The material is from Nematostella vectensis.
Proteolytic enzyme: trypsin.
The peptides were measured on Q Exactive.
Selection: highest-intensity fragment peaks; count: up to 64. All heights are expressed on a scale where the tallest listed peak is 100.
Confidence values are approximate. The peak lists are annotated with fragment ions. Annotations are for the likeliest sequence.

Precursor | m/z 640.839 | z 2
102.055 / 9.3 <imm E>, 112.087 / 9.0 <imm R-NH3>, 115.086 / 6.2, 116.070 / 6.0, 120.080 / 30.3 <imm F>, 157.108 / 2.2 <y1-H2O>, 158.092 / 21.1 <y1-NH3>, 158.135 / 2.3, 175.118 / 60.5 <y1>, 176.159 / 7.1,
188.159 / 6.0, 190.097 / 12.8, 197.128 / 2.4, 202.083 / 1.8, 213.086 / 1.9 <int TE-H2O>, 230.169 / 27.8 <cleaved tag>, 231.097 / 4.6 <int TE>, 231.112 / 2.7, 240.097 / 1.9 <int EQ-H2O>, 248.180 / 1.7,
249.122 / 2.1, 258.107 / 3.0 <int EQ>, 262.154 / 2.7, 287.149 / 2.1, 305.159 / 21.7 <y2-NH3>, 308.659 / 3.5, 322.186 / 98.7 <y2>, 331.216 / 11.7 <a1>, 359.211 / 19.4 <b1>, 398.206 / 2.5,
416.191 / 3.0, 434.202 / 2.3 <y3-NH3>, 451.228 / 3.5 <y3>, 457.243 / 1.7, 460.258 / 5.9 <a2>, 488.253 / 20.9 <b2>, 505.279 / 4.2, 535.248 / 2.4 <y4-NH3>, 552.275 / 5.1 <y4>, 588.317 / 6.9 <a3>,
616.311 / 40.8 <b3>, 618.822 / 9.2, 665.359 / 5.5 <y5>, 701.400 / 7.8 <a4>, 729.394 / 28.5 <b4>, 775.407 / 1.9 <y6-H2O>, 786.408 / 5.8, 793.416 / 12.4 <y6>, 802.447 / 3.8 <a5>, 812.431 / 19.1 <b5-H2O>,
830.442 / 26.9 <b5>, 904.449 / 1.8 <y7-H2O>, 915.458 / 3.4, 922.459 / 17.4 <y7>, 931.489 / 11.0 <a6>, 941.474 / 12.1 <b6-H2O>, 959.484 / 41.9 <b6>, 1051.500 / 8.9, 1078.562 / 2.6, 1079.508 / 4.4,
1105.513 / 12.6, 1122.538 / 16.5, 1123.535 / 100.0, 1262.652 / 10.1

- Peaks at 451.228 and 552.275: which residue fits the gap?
  Gap 101.047: threonine (T), residue mass 101.048.

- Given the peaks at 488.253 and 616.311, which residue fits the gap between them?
  The gap amounts to 128.058; the matching residue is glutamine (Q) at residue mass 128.059.

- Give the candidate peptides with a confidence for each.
  [TMT6plex]-EEQLTEFR
Confidence: high

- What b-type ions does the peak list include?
  b1, b2, b3, b4, b5 and b6.

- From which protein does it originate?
  EF-hand domain-containing protein (NEMVEDRAFT_v1g160634, A7RMQ2), residues 5 to 12.